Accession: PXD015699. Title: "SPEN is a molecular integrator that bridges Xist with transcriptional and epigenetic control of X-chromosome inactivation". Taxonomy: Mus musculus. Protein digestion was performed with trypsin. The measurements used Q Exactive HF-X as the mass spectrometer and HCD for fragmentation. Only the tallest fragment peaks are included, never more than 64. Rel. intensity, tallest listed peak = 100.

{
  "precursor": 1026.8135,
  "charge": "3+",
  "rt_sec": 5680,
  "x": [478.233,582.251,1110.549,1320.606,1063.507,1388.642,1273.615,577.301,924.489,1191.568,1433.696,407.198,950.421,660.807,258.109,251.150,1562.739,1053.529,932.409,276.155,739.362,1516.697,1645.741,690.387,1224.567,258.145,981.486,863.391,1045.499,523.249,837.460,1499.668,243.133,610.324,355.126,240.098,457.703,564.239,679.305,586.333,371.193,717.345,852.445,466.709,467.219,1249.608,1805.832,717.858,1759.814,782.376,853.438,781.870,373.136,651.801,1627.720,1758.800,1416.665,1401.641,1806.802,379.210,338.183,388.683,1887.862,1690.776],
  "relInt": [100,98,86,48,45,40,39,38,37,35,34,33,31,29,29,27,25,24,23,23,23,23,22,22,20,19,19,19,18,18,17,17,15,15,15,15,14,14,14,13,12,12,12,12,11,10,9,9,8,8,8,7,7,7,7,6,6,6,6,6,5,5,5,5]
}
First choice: HLSEDPPSSLQELEQDYGESFLVAMEK (confidence 0.99)
Formula: C134H204N32O49S; Calculated mass: 3077.4176 Da; Intensity explained: 88%; Cleavages seen: 23 of 26; Source protein: TERF1-interacting nuclear factor 2 (Tinf2, Q9QXG9); Protein positions: 113-139; Residues whose order the peaks leave open: H1-L2, E4-D5, E26-K27
Fragment matches: {"276.155": "y2", "407.198": "y3", "478.233": "y4", "577.301": "y5", "690.387": "y6", "837.460": "y7", "924.489": "y8", "1053.529": "y9", "1110.549": "y10", "1273.615": "y11", "1388.642": "y12", "1516.697": "y13", "1645.741": "y14", "1887.862": "y16", "251.150": "b2", "338.183": "b3", "582.251": "b5", "679.305": "b6", "388.683": "b7^2+", "863.391": "b8", "950.421": "b9", "1063.507": "b10", "1191.568": "b11", "1320.606": "b12", "660.807": "b12^2+", "1433.696": "b13", "717.345": "b13^2+", "1562.739": "b14", "781.870": "b14^2+", "1690.776": "b15", "1805.832": "b16", "258.145": "y2-H2O", "1499.668": "y13-NH3", "1627.720": "y14-H2O", "564.239": "b5-H2O", "932.409": "b9-H2O", "466.709": "b9-H2O^2+", "1045.499": "b10-H2O", "523.249": "b10-H2O^2+", "651.801": "b12-H2O^2+", "1416.665": "b13-NH3", "240.098": "internal-QE-H2O", "243.133": "internal-EL", "258.109": "internal-QE", "355.126": "internal-EQD-H2O", "371.193": "internal-LQE", "373.136": "internal-EQD", "610.324": "internal-PPSSLQ", "782.376": "b14^2+ isotope"}